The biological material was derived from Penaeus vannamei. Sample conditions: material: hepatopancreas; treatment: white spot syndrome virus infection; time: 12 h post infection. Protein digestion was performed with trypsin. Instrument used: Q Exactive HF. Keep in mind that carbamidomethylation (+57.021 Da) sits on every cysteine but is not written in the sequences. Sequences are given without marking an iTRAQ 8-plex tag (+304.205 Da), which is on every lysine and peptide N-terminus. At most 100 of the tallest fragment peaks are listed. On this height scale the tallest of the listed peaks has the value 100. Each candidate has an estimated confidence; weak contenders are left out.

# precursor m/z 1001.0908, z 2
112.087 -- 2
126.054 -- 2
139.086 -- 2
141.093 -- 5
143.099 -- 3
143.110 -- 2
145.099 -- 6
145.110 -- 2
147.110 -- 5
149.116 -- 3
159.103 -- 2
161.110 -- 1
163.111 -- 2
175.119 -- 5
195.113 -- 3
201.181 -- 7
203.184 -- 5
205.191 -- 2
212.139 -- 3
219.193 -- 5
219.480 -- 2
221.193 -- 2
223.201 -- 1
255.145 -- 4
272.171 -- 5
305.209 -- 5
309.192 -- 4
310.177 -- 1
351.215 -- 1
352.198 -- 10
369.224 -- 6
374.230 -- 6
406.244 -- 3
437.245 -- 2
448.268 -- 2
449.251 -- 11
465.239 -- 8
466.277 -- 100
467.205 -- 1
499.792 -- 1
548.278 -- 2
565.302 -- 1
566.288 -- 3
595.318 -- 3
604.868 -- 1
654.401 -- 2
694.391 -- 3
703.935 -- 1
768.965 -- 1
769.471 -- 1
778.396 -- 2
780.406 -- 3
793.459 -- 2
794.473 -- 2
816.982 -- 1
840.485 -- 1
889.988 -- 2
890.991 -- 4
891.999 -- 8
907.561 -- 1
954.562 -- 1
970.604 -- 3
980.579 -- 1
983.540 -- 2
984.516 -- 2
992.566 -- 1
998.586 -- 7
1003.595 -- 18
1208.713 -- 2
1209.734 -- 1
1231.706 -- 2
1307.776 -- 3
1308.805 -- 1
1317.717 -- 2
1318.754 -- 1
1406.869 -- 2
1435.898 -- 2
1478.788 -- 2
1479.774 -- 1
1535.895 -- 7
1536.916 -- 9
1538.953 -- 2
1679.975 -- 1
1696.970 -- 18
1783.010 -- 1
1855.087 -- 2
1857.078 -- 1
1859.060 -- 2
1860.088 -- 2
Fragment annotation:
175.119,y(1)
272.171,y(2)
369.224,y(3)
466.277,y(4)
595.318,y(5)
694.391,y(6)
793.459,y(7)
1003.595,y(9)
1435.898,y(10)
1536.916,y(11)
768.965,y(11)^2
465.239,b(1)
566.288,b(2)
998.586,b(3)
1208.713,b(5)
1307.776,b(6)
654.401,b(6)^2
1406.869,b(7)
703.935,b(7)^2
1535.895,b(8)
816.982,b(9)^2
255.145,y(2)-17
351.215,y(3)-18
352.198,y(3)-17
448.268,y(4)-18
449.251,y(4)-17
548.278,b(2)-18
980.579,b(3)-18
437.245,a(1)
970.604,a(3)
992.566,parent-17^2
195.113,internal PP
112.087,immonium R-17
769.471,y(11)^2 13C
Ranking:
  CTKPIVVEPPPR (confidence 0.99)
Molecular formula: C76[13C]14H153N23[15N]2O23S | Error: -1.6 ppm | Matched intensity: 60% | Cleavages seen: 10 of 11 | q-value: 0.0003 | Source protein: Basement membrane-specific heparan sulfate proteoglycan core protein (C7M84_024880, A0A3R7MHL2) | Residues: 206-217 | Protein's organism: Penaeus vannamei